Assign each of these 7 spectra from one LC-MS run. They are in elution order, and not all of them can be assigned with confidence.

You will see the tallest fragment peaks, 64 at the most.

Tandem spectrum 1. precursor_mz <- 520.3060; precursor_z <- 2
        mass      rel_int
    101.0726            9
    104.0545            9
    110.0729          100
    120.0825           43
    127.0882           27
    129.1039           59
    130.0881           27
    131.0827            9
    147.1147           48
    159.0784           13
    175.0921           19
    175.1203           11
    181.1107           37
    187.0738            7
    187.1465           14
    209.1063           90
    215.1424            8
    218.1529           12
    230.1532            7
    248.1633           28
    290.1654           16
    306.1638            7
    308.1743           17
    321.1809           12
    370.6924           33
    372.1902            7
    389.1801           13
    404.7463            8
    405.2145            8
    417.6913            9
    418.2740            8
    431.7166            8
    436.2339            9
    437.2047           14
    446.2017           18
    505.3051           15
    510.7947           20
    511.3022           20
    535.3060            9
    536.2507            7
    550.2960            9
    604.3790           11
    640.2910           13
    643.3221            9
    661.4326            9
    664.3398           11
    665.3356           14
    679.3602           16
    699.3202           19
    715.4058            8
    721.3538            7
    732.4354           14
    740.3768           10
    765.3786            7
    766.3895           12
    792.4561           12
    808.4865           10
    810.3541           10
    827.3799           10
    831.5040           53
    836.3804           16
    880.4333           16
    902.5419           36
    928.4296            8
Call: HAVQVSGLTK [high, 99%]
Fragment assignments:
Imm-Q	101.0726
Imm-H	110.0729
y1-H2O	129.1039
y1-NH3	130.0881
y1	147.1147
a2	181.1107
int LT-CO	187.1465
b2	209.1063
int LT	215.1424
y2-H2O	230.1532
y2	248.1633
b3-H2O	290.1654
b3	308.1743
int QVSG	372.1902
y4	418.2740
b4	436.2339
y5	505.3051
p-H2O 2+	511.3022
b5	535.3060
y6	604.3790
b7	679.3602
y7-NH3	715.4058
y7	732.4354
y8	831.5040
y9	902.5419

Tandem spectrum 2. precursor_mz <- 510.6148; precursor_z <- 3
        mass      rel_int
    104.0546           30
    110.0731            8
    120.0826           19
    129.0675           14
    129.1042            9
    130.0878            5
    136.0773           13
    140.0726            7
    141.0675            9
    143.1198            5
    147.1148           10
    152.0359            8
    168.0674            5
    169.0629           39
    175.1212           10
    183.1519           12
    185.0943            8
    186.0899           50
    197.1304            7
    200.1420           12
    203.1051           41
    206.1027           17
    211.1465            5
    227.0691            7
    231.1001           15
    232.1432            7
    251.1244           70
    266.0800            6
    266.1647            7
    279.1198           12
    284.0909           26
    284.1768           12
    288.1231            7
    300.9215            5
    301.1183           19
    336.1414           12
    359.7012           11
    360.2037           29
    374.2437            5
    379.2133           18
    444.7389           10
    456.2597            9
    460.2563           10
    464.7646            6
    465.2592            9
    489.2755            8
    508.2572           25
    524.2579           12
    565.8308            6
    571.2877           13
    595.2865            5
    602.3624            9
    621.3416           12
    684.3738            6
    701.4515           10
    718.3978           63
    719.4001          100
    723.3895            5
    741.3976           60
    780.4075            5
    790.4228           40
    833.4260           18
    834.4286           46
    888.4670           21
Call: NLVSHGTALITTM[Oxidation]R [low, 60%]
Fragment assignments:
Imm-M	104.0546
Imm-H	110.0731
y1	175.1212
a2	200.1420
p-CH4SO 3+	489.2755
y4	524.2579
b8	780.4075

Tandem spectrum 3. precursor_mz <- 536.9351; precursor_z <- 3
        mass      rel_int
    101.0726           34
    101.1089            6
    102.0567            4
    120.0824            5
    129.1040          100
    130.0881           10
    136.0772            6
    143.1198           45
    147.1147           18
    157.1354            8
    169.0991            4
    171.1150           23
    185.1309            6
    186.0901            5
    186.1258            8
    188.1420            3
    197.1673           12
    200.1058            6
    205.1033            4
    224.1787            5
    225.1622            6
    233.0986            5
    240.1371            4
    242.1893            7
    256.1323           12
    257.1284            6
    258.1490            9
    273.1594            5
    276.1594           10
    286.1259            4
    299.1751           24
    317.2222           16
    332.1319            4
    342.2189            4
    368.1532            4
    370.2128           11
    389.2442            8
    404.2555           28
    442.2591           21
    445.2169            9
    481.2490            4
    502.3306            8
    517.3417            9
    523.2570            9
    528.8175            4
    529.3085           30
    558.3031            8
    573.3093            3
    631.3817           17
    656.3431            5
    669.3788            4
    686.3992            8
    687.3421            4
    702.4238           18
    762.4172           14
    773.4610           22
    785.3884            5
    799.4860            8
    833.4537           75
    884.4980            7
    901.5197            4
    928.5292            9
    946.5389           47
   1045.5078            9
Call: IATMFPYEATEHAK [fairly high, 90%]
Fragment assignments:
Imm-K	101.1089
Imm-E	102.0567
Imm-F	120.0824
y1-H2O	129.1040
y1-NH3	130.0881
Imm-Y	136.0772
y1	147.1147
a2	157.1354
b2	185.1309
y9 2+	523.2570
y6	656.3431
y7	785.3884
y9	1045.5078
Likely co-fragmented peptide: KLAMELLEK (2+), giving b2 242.1893, y2 276.1594, y3 389.2442, y4 502.3306, b5 573.3093, b6 686.3992, y6 762.4172, b7 799.4860, y7 833.4537, b8 928.5292, y8 946.5389

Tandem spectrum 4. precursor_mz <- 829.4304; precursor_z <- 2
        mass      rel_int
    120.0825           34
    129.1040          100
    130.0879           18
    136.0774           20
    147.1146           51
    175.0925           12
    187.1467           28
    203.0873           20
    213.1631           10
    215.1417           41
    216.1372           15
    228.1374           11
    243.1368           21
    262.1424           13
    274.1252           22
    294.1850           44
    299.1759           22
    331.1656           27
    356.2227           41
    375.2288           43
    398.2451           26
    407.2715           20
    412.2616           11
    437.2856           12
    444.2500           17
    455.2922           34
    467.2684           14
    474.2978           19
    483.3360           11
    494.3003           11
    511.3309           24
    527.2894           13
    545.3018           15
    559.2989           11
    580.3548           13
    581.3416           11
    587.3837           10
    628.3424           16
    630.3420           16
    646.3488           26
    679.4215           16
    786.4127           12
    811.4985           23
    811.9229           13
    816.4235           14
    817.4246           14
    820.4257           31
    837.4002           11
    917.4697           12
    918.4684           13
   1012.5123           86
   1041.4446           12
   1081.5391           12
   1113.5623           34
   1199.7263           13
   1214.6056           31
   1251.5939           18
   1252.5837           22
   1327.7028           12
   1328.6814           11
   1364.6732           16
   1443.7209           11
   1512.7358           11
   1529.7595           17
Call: KSDLTTPESYELFK [high, 99%]
Fragment assignments:
Imm-F	120.0825
y1-H2O	129.1040
y1-NH3	130.0879
Imm-Y	136.0774
y1	147.1146
int LT-CO	187.1467
int LT	215.1417
b2	216.1372
int EL	243.1368
y2	294.1850
b3	331.1656
y3	407.2715
b4	444.2500
b5-H2O	527.2894
b5	545.3018
b6-H2O	628.3424
b6	646.3488
y6	786.4127
p-H2O 2+	820.4257
y8	1012.5123
y9	1113.5623
y10	1214.6056
b11	1251.5939
y11	1327.7028
b12	1364.6732
y13-NH3	1512.7358
y13	1529.7595
Likely co-fragmented peptide: AMAMGDYTWAAGGQAR (2+), giving b2 203.0873, b3 274.1252, y6 559.2989, y7 630.3420, y8 816.4235, y9 917.4697, y12 1252.5837

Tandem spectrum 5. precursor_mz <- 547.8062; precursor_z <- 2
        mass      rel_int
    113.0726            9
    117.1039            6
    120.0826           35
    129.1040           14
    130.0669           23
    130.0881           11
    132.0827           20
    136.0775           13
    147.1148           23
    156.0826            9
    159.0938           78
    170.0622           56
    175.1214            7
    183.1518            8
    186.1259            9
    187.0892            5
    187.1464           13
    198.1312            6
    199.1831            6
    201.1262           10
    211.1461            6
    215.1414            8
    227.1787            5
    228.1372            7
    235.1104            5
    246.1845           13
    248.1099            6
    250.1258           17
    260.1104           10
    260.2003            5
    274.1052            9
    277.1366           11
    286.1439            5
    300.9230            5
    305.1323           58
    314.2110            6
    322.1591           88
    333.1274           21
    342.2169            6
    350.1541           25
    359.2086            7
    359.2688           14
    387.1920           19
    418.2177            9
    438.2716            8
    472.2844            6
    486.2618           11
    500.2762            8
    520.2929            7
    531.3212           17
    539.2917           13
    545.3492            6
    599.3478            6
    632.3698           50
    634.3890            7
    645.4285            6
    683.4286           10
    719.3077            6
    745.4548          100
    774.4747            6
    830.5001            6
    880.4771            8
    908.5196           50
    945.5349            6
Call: WYLTGDLVK [high, 99%]
Fragment assignments:
y1-H2O	129.1040
y1-NH3	130.0881
Imm-Y	136.0775
y1	147.1148
Imm-W	159.0938
int LT-CO	187.1464
int LT	215.1414
y2	246.1845
int TGD	274.1052
int GDL	286.1439
a2	322.1591
b2	350.1541
y3	359.2688
int LTGD	387.1920
y5	531.3212
p-NH3 2+	539.2917
y6	632.3698
y7	745.4548
y8	908.5196

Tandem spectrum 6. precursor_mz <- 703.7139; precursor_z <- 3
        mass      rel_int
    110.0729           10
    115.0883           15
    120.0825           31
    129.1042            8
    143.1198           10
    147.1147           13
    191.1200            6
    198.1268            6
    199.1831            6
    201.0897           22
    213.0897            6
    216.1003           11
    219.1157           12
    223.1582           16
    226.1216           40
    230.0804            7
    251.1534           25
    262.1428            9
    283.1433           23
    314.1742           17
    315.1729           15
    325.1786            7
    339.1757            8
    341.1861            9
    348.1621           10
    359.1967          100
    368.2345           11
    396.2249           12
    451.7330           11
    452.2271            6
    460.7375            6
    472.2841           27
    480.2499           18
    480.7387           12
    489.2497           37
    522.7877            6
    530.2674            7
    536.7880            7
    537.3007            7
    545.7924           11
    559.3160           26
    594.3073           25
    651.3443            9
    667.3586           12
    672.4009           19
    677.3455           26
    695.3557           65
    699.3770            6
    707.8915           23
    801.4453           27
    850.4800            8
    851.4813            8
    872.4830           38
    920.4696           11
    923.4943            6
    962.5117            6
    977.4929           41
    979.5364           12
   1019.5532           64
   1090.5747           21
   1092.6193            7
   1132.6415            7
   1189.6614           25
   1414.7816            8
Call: HIAGTNTPQGIFAEISLPDK [high, 99%]
Fragment assignments:
Imm-H	110.0729
Imm-F	120.0825
y1-H2O	129.1042
y1	147.1147
int FA-CO	191.1200
int PQ-CO	198.1268
int AE	201.0897
int PD	213.0897
int TN	216.1003
int FA	219.1157
a2	223.1582
int PQ	226.1216
b2	251.1534
y2	262.1428
int PQG	283.1433
int AEI	314.1742
b7-H2O 2+	339.1757
y3-H2O	341.1861
int FAE	348.1621
y3	359.1967
b9-H2O 2+	451.7330
b9-NH3 2+	452.2271
b9 2+	460.7375
y4	472.2841
b10-NH3 2+	480.7387
b10 2+	489.2497
b11-H2O 2+	536.7880
b11 2+	545.7924
y5	559.3160
b6	594.3073
a7	667.3586
y6	672.4009
b7-H2O	677.3455
b7	695.3557
y13-NH3 2+	699.3770
y13 2+	707.8915
y7	801.4453
y8	872.4830
b9	920.4696
b10	977.4929
y9	1019.5532
b11	1090.5747
y10	1132.6415
y11	1189.6614
y13	1414.7816

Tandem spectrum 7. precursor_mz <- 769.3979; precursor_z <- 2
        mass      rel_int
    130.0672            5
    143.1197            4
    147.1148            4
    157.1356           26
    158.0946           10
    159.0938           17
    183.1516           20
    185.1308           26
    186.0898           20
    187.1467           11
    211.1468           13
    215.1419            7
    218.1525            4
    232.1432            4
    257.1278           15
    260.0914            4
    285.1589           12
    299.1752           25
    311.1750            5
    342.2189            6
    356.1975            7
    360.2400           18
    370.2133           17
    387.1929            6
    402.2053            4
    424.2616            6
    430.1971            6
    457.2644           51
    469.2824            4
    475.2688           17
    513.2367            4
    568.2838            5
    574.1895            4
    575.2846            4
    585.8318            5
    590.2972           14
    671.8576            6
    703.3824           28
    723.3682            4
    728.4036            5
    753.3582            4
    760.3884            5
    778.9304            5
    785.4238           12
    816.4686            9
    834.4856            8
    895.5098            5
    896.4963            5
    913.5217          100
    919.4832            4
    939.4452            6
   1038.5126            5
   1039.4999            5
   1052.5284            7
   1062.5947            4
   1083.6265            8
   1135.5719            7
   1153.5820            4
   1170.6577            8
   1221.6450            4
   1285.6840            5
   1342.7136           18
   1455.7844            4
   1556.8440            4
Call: QSEMDIFDLQIAK [low, 55%]
Fragment assignments:
y1	147.1148
y2	218.1525
b5-NH3	574.1895
p-H2O 2+	760.3884
y7-H2O	816.4686
y7	834.4856
y9	1062.5947

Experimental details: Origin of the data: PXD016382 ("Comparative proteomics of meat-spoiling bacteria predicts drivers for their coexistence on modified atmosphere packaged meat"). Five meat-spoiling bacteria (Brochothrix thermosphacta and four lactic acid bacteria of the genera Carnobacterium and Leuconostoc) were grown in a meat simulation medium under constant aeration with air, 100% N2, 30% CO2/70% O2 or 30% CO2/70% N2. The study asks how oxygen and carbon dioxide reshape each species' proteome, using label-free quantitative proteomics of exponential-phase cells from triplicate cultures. Experimental condition: material: bacterial cells; medium: meat simulation medium; time: exponential growth phase. The digesting enzyme was trypsin. The spectra come from Q Exactive HF-X, and fragmentation was by HCD.